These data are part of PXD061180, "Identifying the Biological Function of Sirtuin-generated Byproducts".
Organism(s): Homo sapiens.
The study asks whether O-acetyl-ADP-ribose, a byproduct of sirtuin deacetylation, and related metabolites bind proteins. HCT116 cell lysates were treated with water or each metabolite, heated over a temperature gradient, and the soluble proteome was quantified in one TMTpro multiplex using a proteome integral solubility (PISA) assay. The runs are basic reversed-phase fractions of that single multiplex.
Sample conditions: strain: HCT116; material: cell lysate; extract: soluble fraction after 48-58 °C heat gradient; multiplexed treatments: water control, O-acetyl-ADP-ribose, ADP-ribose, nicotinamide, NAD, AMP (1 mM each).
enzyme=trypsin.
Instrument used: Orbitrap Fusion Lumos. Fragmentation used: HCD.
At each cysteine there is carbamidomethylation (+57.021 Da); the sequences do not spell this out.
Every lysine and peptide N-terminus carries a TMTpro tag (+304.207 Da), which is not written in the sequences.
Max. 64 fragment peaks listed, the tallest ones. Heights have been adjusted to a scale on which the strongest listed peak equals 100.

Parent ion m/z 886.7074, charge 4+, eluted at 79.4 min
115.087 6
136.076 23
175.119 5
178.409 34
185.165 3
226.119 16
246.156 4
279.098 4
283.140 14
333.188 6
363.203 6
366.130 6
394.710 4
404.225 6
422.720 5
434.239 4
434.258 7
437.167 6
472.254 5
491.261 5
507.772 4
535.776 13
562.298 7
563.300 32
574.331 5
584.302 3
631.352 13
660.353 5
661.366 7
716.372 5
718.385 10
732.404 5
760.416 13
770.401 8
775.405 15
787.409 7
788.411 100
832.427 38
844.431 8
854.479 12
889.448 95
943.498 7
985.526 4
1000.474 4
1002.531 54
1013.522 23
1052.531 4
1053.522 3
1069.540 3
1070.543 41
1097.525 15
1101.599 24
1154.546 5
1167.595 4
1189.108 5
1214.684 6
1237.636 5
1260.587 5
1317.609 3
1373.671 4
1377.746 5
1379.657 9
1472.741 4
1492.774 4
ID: Q[+0.9840]EPQPQGPPPAAGAVASYDYLVIGGGSGGLASAR
Match probability: 99%
Other contenders: none found
Precursor mass error: +1.1 ppm
Share of listed intensity explained: 77%
Bonds covered: 22 of 33
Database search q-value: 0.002
Source protein: Glutathione reductase, mitochondrial (GSR, P00390)
Residues: 48-81
Residues whose order the peaks leave open: P5-Q6, P9-Y18, G29-L30
Assignments: imm. Y = 136.076, y1 = 175.119, int. PQ = 226.119, y2 = 246.156, int. YD = 279.098, int. PQG = 283.140, y3 = 333.188, int. PPPA = 363.203, int. SYD = 366.130, y4 = 404.225, int. PPPAA = 434.239, b1 = 434.258, int. ASYD = 437.167, int. PPPAAG = 491.261, b2 = 563.300, y6 = 574.331, y7 = 631.352, b3 = 660.353, y8 = 718.385, a4 = 760.416, b4-H2O = 770.401, y9 = 775.405, b4 = 788.411, y10 = 832.427, y11 = 889.448, a6 = 985.526, y12 = 1002.531, b6 = 1013.522, b7-H2O = 1052.531, b7-NH3 = 1053.522, b7 = 1070.543, y13 = 1101.599, b8 = 1167.595, y26 2+ = 1189.108, y14 = 1214.684, y27 2+ = 1237.636, y15 = 1377.746, y16 = 1492.774